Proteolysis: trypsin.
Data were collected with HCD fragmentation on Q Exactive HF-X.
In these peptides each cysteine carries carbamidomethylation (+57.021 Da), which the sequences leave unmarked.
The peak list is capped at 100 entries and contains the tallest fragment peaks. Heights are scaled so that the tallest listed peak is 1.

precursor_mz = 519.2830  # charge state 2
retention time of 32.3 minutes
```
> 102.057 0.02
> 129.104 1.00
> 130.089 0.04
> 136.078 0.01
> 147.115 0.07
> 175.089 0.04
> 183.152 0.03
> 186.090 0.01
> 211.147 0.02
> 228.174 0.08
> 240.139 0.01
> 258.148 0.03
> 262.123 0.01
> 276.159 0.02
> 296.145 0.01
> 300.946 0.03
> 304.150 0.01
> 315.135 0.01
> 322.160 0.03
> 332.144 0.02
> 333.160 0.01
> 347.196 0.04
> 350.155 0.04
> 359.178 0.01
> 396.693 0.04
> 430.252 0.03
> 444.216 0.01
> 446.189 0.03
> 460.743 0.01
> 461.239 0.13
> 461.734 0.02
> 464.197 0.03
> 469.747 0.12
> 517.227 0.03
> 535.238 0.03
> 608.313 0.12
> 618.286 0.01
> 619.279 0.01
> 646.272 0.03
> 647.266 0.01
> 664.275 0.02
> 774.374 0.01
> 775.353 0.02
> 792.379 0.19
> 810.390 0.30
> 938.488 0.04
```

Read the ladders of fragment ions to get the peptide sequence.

Precursor at m/z 519.2830 and 2+, hence neutral mass 1036.551 Da.

y ions, from the C-terminus, starting at water plus a proton (19.018):
y1 147.115: +128.097 = K
y2 276.159: +129.044 = E
y3 347.196: +71.037 = A
y4 461.239: +114.043 = N
y5 608.313: +147.074 = F
y? 810.390: +202.077 = a gap, perhaps A + M, or D + S, or T + T
y? 938.488: +128.098 = K
From the end of the y ladder to the whole peptide (MH+): 99.07 = V

b ladder as read from the N-terminus, with a proton (1.007) as the base:
b2 228.174: +227.167 = a gap, perhaps K + V
b? 430.252: +202.078 = a gap, perhaps A + M, or D + S, or T + T

Putting the steps together: VK<202.078>FNAEK. This is not a full sequence.

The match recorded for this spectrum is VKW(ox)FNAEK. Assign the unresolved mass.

The gap of 202.078 is W(ox), calculated 202.074.
The peptide's calculated mass is 1036.534 Da.

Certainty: 90%
Matched peaks:
imm(E) 102.057
y1-H2O 129.104
y1-NH3 130.089
y1 147.115
int(NA) 186.090
b2-NH3 211.147
b2 228.174
y2-H2O 258.148
int(FN) 262.123
y2 276.159
y5-NH3^2+ 296.145
int(NAE) 315.135
int(W(ox)F-CO) 322.160
int(FNA) 333.160
y3 347.196
int(W(ox)F) 350.155
y6-H2O^2+ 396.693
b3 430.252
y4-NH3 444.216
y7-H2O^2+ 460.743
y4 461.239
int(W(ox)FN) 464.197
y7^2+ 469.747
int(W(ox)FNA) 535.238
y5 608.313
y6-H2O 792.379
y6 810.390
y7 938.488